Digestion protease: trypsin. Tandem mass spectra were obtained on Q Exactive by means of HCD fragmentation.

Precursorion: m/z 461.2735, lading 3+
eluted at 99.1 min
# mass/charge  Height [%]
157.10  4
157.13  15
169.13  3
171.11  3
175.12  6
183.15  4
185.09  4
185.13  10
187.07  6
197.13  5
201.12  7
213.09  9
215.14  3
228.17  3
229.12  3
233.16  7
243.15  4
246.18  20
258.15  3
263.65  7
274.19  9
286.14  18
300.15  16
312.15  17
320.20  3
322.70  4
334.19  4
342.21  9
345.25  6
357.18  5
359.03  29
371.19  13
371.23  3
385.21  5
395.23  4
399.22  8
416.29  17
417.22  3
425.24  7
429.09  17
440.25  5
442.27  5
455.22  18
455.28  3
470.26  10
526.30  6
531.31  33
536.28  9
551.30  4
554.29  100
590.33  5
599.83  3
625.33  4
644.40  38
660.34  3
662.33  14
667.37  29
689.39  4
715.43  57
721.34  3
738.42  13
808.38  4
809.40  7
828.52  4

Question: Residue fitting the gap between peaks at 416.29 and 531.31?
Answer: A difference of 115.02 is observed; it matches aspartate (D), residue mass 115.03.

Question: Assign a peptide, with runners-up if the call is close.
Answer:
* GGKPDVLALDAVVK 0.99

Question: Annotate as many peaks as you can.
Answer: b6 at 554.29, y7 at 715.43, y6 at 644.40, y5 at 531.31, b7 at 667.37, y2 at 246.18, b5 at 455.22, DAV internal at 286.14, y4 at 416.29, PDV internal at 312.15, ALD internal at 300.15, LA-CO internal at 157.13, b8 at 738.42, ALDA internal at 371.19, LA internal at 185.13, b6-H2O at 536.28, PD internal at 213.09, DVLA internal at 399.22, LD-CO internal at 201.12, PDVL internal at 425.24, a6 at 526.30, y3 at 345.25, DA internal at 187.07, KPDV internal at 440.25, DAVV internal at 385.21, y13 3+ at 442.27, PD-CO internal at 185.09, y6 2+ at 322.70, y8 at 828.52, b7 2+ at 334.19, b3 at 243.15, AV internal at 171.11, y2-H2O at 228.17, LD internal at 229.12